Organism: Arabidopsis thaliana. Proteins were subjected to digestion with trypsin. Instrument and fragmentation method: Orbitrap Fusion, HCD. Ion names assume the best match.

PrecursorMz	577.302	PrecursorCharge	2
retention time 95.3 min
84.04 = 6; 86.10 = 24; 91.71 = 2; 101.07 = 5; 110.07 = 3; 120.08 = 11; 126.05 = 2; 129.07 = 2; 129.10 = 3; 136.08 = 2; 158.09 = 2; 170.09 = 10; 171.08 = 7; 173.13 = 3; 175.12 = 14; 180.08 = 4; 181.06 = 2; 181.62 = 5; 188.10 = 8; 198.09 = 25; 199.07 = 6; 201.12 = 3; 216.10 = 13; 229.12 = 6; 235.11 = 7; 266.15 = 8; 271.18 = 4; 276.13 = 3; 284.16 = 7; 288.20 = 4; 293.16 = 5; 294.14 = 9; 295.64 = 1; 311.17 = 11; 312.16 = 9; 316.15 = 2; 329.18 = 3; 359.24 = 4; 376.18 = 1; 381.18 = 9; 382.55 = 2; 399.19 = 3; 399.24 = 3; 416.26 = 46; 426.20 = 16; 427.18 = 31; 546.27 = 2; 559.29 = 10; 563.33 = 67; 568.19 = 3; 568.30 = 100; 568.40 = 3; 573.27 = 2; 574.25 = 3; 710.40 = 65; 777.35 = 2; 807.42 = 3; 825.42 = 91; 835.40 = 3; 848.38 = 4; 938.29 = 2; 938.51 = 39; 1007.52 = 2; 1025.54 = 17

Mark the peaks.
175.12 is y1 +R, 288.20 is y2 +L, 359.24 is y3 +A, 416.26 is y4 +G, 563.33 is y5 +F, 710.40 is y6 +F, 825.42 is y7 +D, 938.51 is y8 +I, 1025.54 is y9 +S, 216.10 is b2 +QS, 329.18 is b3 +I, 158.09 is y1-NH3, 271.18 is y2-NH3, 399.24 is y4-NH3, 807.42 is y7-H2O, 1007.52 is y9-H2O, 198.09 is b2-H2O, 199.07 is b2-NH3, 311.17 is b3-H2O, 312.16 is b3-NH3, 426.20 is b4-H2O, 427.18 is b4-NH3, 573.27 is b5-H2O, 574.25 is b5-NH3, 777.35 is b7-H2O, 101.07 is a1, 188.10 is a2, 568.30 is parent-H2O++, 129.07 is int GA, 173.13 is int SI-CO, 201.12 is int SI, 229.12 is int ID, 276.13 is int FGA, 316.15 is int SID, 376.18 is int IDF, 84.04 is imm. Q-NH3, 86.10 is imm. L/I, 120.08 is imm. F

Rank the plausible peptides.
QSIDFFGALR (99%)

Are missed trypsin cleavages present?
Missed sites: 0.

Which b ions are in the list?
b2 and b3.

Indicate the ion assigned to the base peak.
It is parent-H2O++ at m/z 568.30: the whole peptide after loss of water.